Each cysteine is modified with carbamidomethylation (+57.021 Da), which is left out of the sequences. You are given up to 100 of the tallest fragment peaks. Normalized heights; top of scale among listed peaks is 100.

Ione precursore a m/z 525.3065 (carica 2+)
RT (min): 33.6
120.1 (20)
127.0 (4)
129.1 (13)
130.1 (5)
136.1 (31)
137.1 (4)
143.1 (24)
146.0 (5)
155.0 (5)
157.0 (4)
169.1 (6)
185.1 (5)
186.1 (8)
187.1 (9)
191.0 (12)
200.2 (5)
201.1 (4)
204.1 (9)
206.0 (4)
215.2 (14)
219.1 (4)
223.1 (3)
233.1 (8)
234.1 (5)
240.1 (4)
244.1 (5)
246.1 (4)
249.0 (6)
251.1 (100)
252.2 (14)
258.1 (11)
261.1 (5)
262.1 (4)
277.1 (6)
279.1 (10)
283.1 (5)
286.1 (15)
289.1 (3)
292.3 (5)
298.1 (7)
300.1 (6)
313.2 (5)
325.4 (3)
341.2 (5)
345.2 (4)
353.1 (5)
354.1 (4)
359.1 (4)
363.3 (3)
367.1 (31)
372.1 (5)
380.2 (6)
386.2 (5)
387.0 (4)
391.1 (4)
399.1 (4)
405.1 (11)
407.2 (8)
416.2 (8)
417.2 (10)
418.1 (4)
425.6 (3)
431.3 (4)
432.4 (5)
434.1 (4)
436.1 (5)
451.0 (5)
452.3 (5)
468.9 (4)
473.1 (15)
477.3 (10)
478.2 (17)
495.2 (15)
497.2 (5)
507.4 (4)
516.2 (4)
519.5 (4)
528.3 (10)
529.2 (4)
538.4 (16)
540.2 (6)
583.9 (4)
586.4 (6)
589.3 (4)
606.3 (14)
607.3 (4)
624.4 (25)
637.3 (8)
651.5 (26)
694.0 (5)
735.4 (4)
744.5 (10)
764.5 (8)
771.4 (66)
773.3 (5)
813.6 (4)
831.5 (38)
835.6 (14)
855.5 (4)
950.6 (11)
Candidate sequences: {"VDALLSAQPK(+8.01)": 0.90}
PTMs: a heavy SILAC label on K10
Chemical formula: C40[13C]6H80N10[15N]2O15
Monoisotopic mass: 1048.6008 Da
Source protein: UDP-glucose:glycoprotein glucosyltransferase 1 (UGGT1, Q9NYU2)
Taxon: Homo sapiens
Fragment ions: y3 +QPK(+8.01) at 380.2, y5 +SA at 538.4, y6 +L at 651.5, y7 +L at 764.5, y8 +A at 835.6, y9 +D at 950.6, b2 +VD at 215.2, b3 +A at 286.1, y3-NH3 at 363.3, a2 at 187.1, a3 at 258.1

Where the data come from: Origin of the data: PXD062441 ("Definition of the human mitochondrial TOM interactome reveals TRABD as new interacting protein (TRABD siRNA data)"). Species: Homo sapiens. Experimental condition: strain: HEK293 Flp-In T-REx; material: whole cell lysate; medium: SILAC DMEM high glucose with 10% dialyzed FBS; time: 72 h after siRNA transfection; silac mix: TRABD siRNA versus non-targeting siRNA. Digestion of the proteins employed trypsin. MS/MS on Orbitrap Ascend, fragmentation by HCD. The fragment scans are low resolution (about ±0.5 m/z).